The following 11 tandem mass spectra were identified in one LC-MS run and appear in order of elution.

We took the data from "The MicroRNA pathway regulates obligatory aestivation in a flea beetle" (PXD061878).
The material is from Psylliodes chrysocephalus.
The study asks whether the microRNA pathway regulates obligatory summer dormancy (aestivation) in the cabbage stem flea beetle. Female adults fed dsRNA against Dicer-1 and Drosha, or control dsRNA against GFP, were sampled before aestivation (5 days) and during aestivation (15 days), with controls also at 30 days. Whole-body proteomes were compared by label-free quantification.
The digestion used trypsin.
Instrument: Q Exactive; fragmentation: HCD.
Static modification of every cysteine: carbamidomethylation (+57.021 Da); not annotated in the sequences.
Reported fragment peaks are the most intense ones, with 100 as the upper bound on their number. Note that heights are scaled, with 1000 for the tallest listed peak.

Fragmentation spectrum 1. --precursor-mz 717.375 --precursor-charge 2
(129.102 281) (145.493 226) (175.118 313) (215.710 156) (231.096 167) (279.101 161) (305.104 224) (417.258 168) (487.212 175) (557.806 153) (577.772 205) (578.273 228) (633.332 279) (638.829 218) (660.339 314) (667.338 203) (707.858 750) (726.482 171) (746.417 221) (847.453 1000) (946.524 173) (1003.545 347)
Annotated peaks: 175.118 is y1, 417.258 is y3, 633.332 is y5, 746.417 is y6, 847.453 is y7, 946.524 is y8, 1003.545 is y9, 667.338 is y12++, 487.212 is b5, 557.806 is y10-NH3++, 707.858 is precursor-H2O++
Rank 1: VSDQGVTLTDNKR selected as M+1
Probability correct: 0.99
PTMs: none; Theoretical neutral mass: 1431.7318 Da; Bonds covered: 8 of 12; Source protein: Tensin (PSYICH_LOCUS6103, A0A9P0CUZ5); Measured neutral mass: 1432.735 Da (M+1 peak); Stretches of unproven order: S2-Q4, T9-D10, N11-K12

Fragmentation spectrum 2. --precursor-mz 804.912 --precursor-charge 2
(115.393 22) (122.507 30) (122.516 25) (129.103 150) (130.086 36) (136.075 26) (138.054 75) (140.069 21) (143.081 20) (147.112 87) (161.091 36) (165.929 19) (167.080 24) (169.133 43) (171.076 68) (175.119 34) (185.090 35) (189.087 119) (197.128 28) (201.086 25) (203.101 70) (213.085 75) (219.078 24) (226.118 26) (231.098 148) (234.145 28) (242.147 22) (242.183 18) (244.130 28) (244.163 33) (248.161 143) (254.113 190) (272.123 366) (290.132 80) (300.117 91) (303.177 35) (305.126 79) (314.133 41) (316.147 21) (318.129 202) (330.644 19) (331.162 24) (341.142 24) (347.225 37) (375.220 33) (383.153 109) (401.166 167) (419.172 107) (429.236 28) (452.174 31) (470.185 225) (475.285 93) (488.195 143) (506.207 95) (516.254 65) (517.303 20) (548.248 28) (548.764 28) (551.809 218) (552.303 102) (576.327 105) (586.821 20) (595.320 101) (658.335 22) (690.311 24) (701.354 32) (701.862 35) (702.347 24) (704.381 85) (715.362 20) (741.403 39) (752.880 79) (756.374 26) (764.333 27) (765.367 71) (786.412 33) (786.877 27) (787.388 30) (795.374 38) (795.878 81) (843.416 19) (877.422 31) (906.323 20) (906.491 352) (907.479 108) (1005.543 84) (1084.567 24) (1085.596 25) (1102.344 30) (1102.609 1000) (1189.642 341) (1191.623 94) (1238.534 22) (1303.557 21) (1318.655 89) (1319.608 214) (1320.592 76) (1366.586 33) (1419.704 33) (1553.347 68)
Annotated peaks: 147.112 is y1, 248.161 is y2, 347.225 is y3, 475.285 is y4, 576.327 is y5, 704.381 is y6, 906.491 is y8, 1005.543 is y9, 1102.609 is y10, 551.809 is y10++, 1189.642 is y11, 595.320 is y11++, 1318.655 is y12, 1419.704 is y13, 189.087 is b2, 290.132 is b3, 419.172 is b4, 506.207 is b5, 129.103 is y1-H2O, 130.086 is y1-NH3, 1085.596 is y10-NH3, 586.821 is y11-NH3++, 701.354 is y13-H2O++, 701.862 is y13-NH3++, 171.076 is b2-H2O, 272.123 is b3-H2O, 401.166 is b4-H2O, 488.195 is b5-H2O, 161.091 is a2, 795.878 is precursor-NH3++, 167.080 is internal SP-H2O, 169.133 is internal PV-CO, 185.090 is internal SP, 197.128 is internal PV, 203.101 is internal TT, 213.085 is internal TE-H2O, 231.098 is internal TE, 300.117 is internal TES-H2O, 314.133 is internal ESP, 318.129 is internal TES, 331.162 is internal TTQ
Rank 1: STTESPVTTQTQVTK selected as M+1
Probability correct: 0.99
PTMs: none; Theoretical neutral mass: 1606.8050 Da; Bonds covered: 12 of 14; Source protein: Smoothelin domain-containing protein (PSYICH_LOCUS10313, A0A9P0CW00); Measured neutral mass: 1607.809 Da (M+1 peak); Stretches of unproven order: S1-T2

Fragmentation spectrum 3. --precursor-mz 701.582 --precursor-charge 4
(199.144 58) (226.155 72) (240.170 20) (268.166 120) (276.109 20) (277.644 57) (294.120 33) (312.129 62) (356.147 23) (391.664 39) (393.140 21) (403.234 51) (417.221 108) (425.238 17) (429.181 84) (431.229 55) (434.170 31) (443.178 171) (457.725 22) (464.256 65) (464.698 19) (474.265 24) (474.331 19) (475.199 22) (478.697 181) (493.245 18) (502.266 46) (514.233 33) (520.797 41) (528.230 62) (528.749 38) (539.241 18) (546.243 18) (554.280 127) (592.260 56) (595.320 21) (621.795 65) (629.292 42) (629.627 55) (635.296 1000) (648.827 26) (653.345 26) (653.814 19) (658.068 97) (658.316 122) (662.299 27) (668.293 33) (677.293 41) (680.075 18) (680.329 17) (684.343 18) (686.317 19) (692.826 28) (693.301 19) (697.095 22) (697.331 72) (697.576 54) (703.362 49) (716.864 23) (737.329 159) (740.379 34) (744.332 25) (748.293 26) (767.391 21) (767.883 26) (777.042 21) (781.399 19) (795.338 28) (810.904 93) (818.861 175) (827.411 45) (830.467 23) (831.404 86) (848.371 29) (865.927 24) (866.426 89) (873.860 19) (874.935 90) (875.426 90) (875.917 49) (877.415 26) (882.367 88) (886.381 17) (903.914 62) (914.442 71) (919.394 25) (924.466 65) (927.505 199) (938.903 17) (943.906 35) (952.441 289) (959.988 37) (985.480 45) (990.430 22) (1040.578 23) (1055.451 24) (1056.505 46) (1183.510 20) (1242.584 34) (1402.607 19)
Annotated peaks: 927.505 is y8, 464.256 is y8++, 1040.578 is y9, 520.797 is y9++, 716.864 is y12++, 767.391 is y13++, 810.904 is y14++, 874.935 is y15++, 924.466 is y16++, 959.988 is y17++, 777.042 is y21+++, 831.404 is y22+++, 658.068 is y23++++, 312.129 is b3, 475.199 is b4, 748.293 is b7, 443.178 is b8++, 478.697 is b9++, 1055.451 is b10, 528.230 is b10++, 1183.510 is b11, 592.260 is b11++, 882.367 is b16++, 938.903 is b17++, 684.343 is y6-H2O, 865.927 is y15-H2O++, 866.426 is y15-NH3++, 294.120 is b3-H2O, 434.170 is b8-H2O++, 677.293 is b13-H2O++, 873.860 is b16-NH3++, 697.331 is precursor-NH3++++, 393.140 is internal YND, 595.320 is internal PKPQGS, 658.316 is y23++++ isotope, 697.576 is precursor-NH3++++ isotope
Rank 1: SSHYEGSHAVQSTYNDLPKPQGSWK
Probability correct: 0.99
PTMs: none; Theoretical neutral mass: 2802.2998 Da; Bonds covered: 12 of 24; Source protein: Deltamethrin resistance protein prag01 domain-containing protein (PSYICH_LOCUS4115, A0A9P0CMH2); Measured neutral mass: 2802.299 Da; Stretches of unproven order: E5-S7, Y14-D16, P18-K25

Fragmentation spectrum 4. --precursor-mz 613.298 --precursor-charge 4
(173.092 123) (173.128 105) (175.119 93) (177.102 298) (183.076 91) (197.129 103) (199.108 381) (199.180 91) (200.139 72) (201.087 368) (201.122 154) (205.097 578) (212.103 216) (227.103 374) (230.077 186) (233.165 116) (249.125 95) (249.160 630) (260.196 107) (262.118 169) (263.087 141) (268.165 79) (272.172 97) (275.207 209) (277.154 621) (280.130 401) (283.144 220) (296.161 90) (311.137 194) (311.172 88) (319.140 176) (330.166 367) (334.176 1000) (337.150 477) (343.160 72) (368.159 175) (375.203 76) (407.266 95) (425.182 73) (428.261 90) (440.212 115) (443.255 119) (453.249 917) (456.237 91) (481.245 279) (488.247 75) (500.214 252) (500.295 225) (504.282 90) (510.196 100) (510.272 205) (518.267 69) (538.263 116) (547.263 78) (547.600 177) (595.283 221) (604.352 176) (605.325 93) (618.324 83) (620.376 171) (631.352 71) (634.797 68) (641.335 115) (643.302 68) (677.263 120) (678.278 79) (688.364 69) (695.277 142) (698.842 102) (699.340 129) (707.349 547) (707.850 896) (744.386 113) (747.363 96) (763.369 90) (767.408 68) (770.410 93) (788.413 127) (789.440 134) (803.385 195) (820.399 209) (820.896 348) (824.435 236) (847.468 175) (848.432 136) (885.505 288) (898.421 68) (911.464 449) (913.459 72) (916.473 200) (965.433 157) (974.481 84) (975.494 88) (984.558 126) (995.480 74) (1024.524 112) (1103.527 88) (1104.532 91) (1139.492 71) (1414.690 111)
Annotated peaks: 275.207 is y2, 504.282 is y4, 641.335 is y5, 788.413 is y6, 974.481 is y7, 1103.527 is y8, 707.349 is y11++, 820.399 is y13++, 547.263 is y13+++, 249.125 is b2, 695.277 is b7, 770.410 is y6-H2O, 698.842 is y11-NH3++, 763.369 is y12-NH3++, 975.494 is y17-H2O++, 677.263 is b7-H2O, 547.600 is y13+++ isotope, 699.340 is y11-NH3++ isotope, 707.850 is y11++ isotope, 820.896 is y13++ isotope, 1104.532 is y8 isotope
Rank 1: FTACASGIPEPNVEWFHNDKK selected as M+3
Probability correct: 0.90
PTMs: only the fixed ones; Theoretical neutral mass: 2446.1376 Da; Bonds covered: 10 of 20; Source protein: Obscurin (PSYICH_LOCUS8494, A0A9P0GFX6); Measured neutral mass: 2449.163 Da (M+3 peak); Stretches of unproven order: F1-T2, A3-G7, P9-E10, P11-V13, N18-D19

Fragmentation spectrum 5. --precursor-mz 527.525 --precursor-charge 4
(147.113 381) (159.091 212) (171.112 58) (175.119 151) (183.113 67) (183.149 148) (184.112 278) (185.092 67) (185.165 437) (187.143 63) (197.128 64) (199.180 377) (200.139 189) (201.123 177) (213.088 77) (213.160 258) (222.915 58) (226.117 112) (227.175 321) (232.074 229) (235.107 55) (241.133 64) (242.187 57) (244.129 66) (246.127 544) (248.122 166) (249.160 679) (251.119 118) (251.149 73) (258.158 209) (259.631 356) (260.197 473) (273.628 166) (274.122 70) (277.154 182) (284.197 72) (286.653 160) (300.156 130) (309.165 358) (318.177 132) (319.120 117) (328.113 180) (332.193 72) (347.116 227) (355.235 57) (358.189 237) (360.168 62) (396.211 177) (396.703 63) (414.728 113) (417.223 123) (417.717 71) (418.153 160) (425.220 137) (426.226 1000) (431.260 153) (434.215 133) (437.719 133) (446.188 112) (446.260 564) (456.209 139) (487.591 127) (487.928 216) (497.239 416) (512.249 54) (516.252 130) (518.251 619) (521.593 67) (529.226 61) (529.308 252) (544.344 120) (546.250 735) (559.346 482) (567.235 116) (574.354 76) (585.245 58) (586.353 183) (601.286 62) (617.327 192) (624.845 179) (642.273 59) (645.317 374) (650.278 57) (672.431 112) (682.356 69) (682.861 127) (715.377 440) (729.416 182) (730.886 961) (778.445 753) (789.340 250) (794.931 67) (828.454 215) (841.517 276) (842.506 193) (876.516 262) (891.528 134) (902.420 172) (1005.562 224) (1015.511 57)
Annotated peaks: 147.113 is y1, 260.197 is y2, 446.260 is y4, 559.346 is y5, 672.431 is y6, 876.516 is y8, 1005.562 is y9, 624.845 is y11++, 682.356 is y12++, 730.886 is y13++, 487.591 is y13+++, 200.139 is b2, 360.168 is b3, 546.250 is b4, 273.628 is b4++, 645.317 is b5, 516.252 is b13+++, 242.187 is y2-H2O, 183.113 is b2-NH3, 529.226 is b4-NH3, 518.251 is a4, 617.327 is a5, 284.197 is internal LLG, 300.156 is internal LGE, 328.113 is internal PDD, 418.153 is internal ACW, 446.188 is internal CWV, 456.209 is internal PDDK, 642.273 is internal PDDKEG, 159.091 is imm W, 487.928 is y13+++ isotope, 682.861 is y12++ isotope
Rank 1: KACWVPDDKEGFLLGEIK selected as M+2
Probability correct: 0.99
PTMs: only the fixed ones; Theoretical neutral mass: 2104.0663 Da; Bonds covered: 13 of 17; Source protein: Myosin heavy chain, muscle (PSYICH_LOCUS1747, A0A9P0CBR1); Measured neutral mass: 2106.071 Da (M+2 peak); Stretches of unproven order: K1-A2, D8-K9, G11-F12, G15-E16

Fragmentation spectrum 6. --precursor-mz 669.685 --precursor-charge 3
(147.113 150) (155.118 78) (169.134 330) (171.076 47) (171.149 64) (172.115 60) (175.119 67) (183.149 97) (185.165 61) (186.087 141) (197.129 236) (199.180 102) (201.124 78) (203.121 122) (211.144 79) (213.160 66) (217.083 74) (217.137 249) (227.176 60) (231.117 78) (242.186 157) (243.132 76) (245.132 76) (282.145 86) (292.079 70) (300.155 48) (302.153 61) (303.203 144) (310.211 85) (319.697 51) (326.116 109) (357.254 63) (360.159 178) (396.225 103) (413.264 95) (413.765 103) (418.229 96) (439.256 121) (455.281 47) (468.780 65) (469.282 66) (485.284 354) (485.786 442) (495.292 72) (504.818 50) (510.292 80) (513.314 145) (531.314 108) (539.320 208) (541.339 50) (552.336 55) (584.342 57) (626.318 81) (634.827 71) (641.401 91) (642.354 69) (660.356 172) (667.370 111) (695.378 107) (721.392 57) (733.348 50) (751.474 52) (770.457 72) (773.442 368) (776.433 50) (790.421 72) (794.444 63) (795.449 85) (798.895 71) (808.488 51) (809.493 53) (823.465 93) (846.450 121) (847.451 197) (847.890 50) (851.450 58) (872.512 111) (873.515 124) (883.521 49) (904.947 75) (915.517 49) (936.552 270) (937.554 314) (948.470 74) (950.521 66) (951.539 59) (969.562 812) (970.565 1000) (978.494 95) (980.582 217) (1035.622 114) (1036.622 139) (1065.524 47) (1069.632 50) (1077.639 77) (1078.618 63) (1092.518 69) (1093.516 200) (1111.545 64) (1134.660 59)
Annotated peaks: 147.113 is y1, 357.254 is y3, 641.401 is y6, 883.521 is y8, 980.582 is y9, 1077.639 is y10, 539.320 is y10++, 1134.660 is y11, 231.117 is b2, 302.153 is b3, 242.186 is y2-H2O, 203.121 is a2
Rank 1: VMAVNDNGAGPPLEGINPIK selected as M+1
Probability correct: 0.85
PTMs: none; Theoretical neutral mass: 2005.0303 Da; Bonds covered: 9 of 19; Source protein: non-specific serine/threonine protein kinase (PSYICH_LOCUS4557, A0A9P0CR31); Measured neutral mass: 2006.033 Da (M+1 peak); Stretches of unproven order: V1-M2, V4-A9, L13-E14, G15-N17, P18-I19

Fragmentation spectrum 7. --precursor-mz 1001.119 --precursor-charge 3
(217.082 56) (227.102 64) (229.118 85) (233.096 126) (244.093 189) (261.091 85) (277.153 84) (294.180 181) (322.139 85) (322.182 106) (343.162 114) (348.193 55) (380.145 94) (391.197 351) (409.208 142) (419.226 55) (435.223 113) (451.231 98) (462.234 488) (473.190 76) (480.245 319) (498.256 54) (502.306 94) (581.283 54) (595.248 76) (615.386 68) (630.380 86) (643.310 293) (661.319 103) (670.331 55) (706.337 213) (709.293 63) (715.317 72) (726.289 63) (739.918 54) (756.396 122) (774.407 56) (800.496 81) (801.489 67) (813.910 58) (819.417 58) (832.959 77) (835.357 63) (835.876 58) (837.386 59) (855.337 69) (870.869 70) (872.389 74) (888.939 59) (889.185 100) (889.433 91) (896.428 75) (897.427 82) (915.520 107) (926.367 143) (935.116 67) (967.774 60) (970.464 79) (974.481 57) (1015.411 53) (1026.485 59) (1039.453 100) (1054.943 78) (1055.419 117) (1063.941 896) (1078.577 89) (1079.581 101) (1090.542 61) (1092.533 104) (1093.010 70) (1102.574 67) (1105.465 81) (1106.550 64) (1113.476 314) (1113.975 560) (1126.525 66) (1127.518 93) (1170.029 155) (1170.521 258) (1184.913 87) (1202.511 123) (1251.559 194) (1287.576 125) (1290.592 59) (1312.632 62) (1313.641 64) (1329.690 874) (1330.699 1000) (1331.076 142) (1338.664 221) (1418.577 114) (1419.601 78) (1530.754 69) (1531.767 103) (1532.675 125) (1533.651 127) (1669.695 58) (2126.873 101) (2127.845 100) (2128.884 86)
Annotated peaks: 451.231 is y3, 726.289 is y5, 855.337 is y6, 926.367 is y7, 1039.453 is y8, 1202.511 is y9, 1669.695 is y13, 835.357 is y13++, 870.869 is y14++, 1015.411 is y17++, 2126.873 is y18, 1063.941 is y18++, 1113.476 is y19++, 1251.559 is y21++, 227.102 is b2, 498.256 is b5, 661.319 is b6, 774.407 is b7, 1054.943 is y18-H2O++, 1055.419 is y18-NH3++, 409.208 is b4-H2O, 480.245 is b5-H2O, 643.310 is b6-H2O, 756.396 is b7-H2O, 1331.076 is b24-NH3++, 322.139 is internal SAY, 348.193 is internal AYI, 380.145 is internal SEY, 435.223 is internal ISAY, 595.248 is internal PSSDAH, 1113.975 is y19++ isotope
Rank 1: EPISAYIVPSSDAHNSEYLAECDEFR selected as M+2
Probability correct: 0.99
PTMs: only the fixed ones; Theoretical neutral mass: 2998.3291 Da; Bonds covered: 14 of 25; Source protein: Uncharacterized protein (PSYICH_LOCUS5437, A0A9P0GCH6); Measured neutral mass: 3000.335 Da (M+2 peak); Stretches of unproven order: E1-P2, I3-A5, S10-D12, H14-E17, C22-D23, E24-R26

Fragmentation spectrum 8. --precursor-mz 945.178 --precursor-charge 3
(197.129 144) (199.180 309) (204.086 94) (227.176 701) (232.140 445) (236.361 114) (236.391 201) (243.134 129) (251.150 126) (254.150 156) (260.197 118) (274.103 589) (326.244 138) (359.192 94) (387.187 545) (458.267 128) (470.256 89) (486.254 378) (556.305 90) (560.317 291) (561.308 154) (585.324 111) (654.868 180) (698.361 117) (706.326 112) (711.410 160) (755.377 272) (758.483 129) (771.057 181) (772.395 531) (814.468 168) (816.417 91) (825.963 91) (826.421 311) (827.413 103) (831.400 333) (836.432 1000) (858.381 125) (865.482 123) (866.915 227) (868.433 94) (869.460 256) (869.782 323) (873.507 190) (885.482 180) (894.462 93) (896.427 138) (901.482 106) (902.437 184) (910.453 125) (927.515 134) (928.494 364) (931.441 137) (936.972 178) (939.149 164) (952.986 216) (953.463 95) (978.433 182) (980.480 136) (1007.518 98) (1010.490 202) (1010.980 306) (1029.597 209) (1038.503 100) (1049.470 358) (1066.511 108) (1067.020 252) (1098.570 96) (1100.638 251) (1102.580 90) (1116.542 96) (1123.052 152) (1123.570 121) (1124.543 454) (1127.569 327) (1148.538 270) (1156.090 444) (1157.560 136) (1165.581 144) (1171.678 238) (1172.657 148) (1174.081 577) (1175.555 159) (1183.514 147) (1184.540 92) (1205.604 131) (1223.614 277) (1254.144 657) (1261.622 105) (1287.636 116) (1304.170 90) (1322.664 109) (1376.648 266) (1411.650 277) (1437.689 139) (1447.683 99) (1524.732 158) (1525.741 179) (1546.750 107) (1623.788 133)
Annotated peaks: 560.317 is y5, 772.395 is y7, 885.482 is y8, 1127.569 is y21++, 1156.090 is y22++, 1205.604 is y23++, 1254.144 is y24++, 836.432 is y24+++, 227.176 is b2, 326.244 is b3, 755.377 is y7-NH3, 1102.580 is b12-H2O, 199.180 is a2, 254.150 is internal PVG
Rank 1: LIVPVGPSGGDQTLEQIDKLPDGSIQR selected as M+1
Probability correct: 0.90
PTMs: none; Theoretical neutral mass: 2831.5029 Da; Bonds covered: 8 of 26; Source protein: Protein-L-isoaspartate(D-aspartate) O-methyltransferase (PSYICH_LOCUS1285, A0A9P0CHX1); Measured neutral mass: 2832.512 Da (M+1 peak); Stretches of unproven order: P7-K19, P21-D22, G23-R27

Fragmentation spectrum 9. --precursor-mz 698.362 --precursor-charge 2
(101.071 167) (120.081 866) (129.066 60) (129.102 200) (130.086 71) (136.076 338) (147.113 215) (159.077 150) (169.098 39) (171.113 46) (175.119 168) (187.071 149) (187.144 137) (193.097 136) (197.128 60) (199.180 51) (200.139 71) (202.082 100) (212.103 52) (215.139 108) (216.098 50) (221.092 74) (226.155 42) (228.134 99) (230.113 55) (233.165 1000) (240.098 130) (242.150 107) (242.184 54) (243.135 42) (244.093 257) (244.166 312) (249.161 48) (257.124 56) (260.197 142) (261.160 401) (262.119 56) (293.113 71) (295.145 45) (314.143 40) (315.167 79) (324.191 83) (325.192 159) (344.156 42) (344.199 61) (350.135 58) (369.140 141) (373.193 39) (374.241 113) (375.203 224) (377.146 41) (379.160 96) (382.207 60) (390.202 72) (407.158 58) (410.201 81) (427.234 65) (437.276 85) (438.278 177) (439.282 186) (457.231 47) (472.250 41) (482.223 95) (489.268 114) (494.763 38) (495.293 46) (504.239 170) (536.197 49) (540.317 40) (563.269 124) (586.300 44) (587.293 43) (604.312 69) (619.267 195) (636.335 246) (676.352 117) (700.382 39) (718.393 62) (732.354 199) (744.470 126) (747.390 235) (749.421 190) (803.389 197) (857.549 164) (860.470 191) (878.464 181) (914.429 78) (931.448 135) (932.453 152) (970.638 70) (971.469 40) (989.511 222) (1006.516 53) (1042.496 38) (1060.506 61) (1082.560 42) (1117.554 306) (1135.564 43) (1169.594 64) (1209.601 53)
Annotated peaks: 147.113 is y1, 260.197 is y2, 374.241 is y3, 489.268 is y4, 636.335 is y5, 749.421 is y6, 878.464 is y7, 1006.516 is y8, 1135.564 is y9, 261.160 is b2, 390.202 is b3, 129.102 is y1-H2O, 130.086 is y1-NH3, 242.184 is y2-H2O, 494.763 is y8-H2O++, 1117.554 is y9-H2O, 233.165 is a2, 377.146 is internal FDN, 101.071 is imm Q, 120.081 is imm F
Rank 1: FLT[+27.9949]QEIFDNLK
Probability correct: 0.90
PTMs: formylation on T3; Theoretical neutral mass: 1394.7082 Da; Bonds covered: 9 of 10; Source protein: arginine kinase (PSYICH_LOCUS4145, A0A9P0CNS8); Measured neutral mass: 1394.709 Da; Stretches of unproven order: F1-L2

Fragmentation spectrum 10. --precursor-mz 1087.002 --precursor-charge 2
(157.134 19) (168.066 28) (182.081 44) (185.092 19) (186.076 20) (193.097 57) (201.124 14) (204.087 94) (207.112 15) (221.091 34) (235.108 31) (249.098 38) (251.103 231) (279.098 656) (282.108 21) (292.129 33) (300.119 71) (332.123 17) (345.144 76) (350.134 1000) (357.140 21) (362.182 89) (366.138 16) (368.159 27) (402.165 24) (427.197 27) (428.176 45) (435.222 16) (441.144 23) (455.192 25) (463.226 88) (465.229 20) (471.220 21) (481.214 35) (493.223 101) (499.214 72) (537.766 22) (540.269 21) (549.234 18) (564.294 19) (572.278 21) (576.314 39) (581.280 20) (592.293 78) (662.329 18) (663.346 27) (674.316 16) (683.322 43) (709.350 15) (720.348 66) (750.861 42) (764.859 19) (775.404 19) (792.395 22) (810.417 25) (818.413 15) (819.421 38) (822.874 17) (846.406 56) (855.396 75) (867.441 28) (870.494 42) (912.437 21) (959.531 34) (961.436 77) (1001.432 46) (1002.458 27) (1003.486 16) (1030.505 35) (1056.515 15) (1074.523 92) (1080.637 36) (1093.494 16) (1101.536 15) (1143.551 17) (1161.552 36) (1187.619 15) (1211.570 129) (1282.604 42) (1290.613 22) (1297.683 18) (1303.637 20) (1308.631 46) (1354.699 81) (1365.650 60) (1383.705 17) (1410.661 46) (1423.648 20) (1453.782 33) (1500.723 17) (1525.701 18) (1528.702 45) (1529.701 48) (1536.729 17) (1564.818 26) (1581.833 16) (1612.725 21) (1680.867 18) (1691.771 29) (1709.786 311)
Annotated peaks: 182.081 is y1, 345.144 is y2, 402.165 is y3, 549.234 is y4, 1001.432 is y8, 1211.570 is y10, 1282.604 is y11, 1410.661 is y13, 1525.701 is y14, 1612.725 is y15, 1709.786 is y16, 855.396 is y16++, 279.098 is b2, 350.134 is b3, 463.226 is b4, 961.436 is b10, 1308.631 is b13, 1423.648 is b14, 1536.729 is b15, 1691.771 is y16-H2O, 332.123 is b3-H2O, 1290.613 is b13-H2O, 251.103 is a2, 435.222 is a4, 185.092 is internal PS, 193.097 is internal GY-CO, 201.124 is internal IS, 207.112 is internal YA-CO, 221.091 is internal GY, 235.108 is internal YA, 282.108 is internal PSD-H2O, 292.129 is internal SFG, 300.119 is internal PSD, 357.140 is internal PSDG, 368.159 is internal FGY, 428.176 is internal PSDGA, 455.192 is internal SFGY, 499.214 is internal PSDGAA, 576.314 is internal PLHDI, 663.346 is internal PLHDIS
Rank 1: DYALPSDGAAPLHDISFGYY selected as M+1
Probability correct: 0.99
PTMs: none; Theoretical neutral mass: 2170.9848 Da; Bonds covered: 16 of 19; Source protein: Uncharacterized protein (PSYICH_LOCUS696, A0A9P0CF99); Measured neutral mass: 2171.989 Da (M+1 peak); Stretches of unproven order: D1-Y2, G8-A9, P11-L12

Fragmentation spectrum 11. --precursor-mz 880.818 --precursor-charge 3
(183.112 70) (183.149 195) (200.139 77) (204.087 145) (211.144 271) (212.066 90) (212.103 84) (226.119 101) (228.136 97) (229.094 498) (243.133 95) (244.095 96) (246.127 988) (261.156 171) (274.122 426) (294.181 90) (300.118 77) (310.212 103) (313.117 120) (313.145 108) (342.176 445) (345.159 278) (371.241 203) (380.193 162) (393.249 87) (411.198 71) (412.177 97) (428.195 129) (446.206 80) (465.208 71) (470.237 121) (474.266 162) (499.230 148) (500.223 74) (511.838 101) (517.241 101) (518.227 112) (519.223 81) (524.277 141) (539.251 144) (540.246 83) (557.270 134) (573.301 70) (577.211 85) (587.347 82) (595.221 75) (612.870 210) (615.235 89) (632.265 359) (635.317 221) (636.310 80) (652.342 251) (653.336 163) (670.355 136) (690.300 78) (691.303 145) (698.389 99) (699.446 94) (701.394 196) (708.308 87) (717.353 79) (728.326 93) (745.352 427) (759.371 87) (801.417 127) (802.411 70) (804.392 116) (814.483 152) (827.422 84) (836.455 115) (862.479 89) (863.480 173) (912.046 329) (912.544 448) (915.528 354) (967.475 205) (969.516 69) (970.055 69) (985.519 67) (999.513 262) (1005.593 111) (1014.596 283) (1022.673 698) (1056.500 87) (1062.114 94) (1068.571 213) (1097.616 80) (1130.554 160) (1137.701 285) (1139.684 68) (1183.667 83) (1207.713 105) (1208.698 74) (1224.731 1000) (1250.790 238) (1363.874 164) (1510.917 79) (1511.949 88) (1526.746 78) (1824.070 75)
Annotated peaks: 261.156 is y2, 474.266 is y4, 587.347 is y5, 294.181 is y5++, 701.394 is y6, 814.483 is y7, 915.528 is y8, 1014.596 is y9, 1224.731 is y11, 612.870 is y11++, 229.094 is b2, 342.176 is b3, 470.237 is b4, 557.270 is b5, 670.355 is b6, 1207.713 is y11-NH3, 212.066 is b2-NH3, 539.251 is b5-H2O, 540.246 is b5-NH3, 652.342 is b6-H2O, 653.336 is b6-NH3, 300.118 is internal PDS, 310.212 is internal PLV, 518.227 is internal PDSFA, 632.265 is internal PDSFAN
Rank 1: NNIQSIPDSFANLPLVTLNLNVNK selected as M+2
Probability correct: 0.95
PTMs: none; Theoretical neutral mass: 2637.4126 Da; Bonds covered: 13 of 23; Source protein: B3/B4 tRNA-binding domain-containing protein (PSYICH_LOCUS12357, A0A9P0D7X6); Measured neutral mass: 2639.432 Da (M+2 peak); Stretches of unproven order: P7-L13, P14-L15, N21-V22, N23-K24